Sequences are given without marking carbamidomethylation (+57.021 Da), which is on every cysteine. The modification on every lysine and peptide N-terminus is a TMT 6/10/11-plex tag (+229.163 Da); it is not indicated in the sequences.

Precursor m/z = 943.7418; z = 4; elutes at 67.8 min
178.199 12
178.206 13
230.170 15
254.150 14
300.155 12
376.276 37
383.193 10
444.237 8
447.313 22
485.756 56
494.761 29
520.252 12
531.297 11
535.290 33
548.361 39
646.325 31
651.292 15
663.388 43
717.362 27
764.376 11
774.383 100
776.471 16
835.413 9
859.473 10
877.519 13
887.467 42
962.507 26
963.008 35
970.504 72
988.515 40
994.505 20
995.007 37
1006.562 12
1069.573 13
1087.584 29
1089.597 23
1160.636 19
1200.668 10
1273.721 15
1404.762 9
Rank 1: SVDDAGITVIGELGLDPGLDHMLAM[+15.9949]ETIDTAK [55%] / SVDDAGITVIGELGLDPGLDHM[+15.9949]LAMETIDTAK [45%]
Positional isomers that this scan does not fully resolve.
Protein's organism: Mus musculus
Precursor neutral mass: 3770.938 Da
Fragment annotation under the best match: b_6 at 774.383, b_8-H2O at 970.504, y_4 at 663.388, b_7 at 887.467, b_8 at 988.515, y_3 at 548.361, y_1 at 376.276, y_16^2+ iso1 at 995.007, b_4 at 646.325, b_9 at 1087.584, b_5 at 717.362, y_25^3+ at 962.507, y_8-CH4SO at 1089.597, y_2 at 447.313, y_16^2+ at 994.505, y_9-CH4SO at 1160.636, y_5 at 776.471, internal PGLDHM at 651.292, y_10-CH4SO at 1273.721, tag ion at 230.170, b_9-H2O at 1069.573, y_6 at 877.519, internal PGLDH at 520.252, y_7 at 1006.562, internal IGE at 300.155, b_3 at 531.297, internal GLDP at 383.193, b_10 at 1200.668, a_7 at 859.473, y_11-CH4SO at 1404.762

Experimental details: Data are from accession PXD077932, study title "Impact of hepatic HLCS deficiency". The analysed material came from Mus musculus. Sample conditions: run type: fraction series; material: liver; genotype: Hlcs floxed; time: 24 h fasted; tmt mix: eGFP-injected control and iCre-injected Hlcs liver knockout; fraction: 1. Cleaved with trypsin. Mass spectrometer: Orbitrap Fusion Lumos. Fragmentation method: HCD.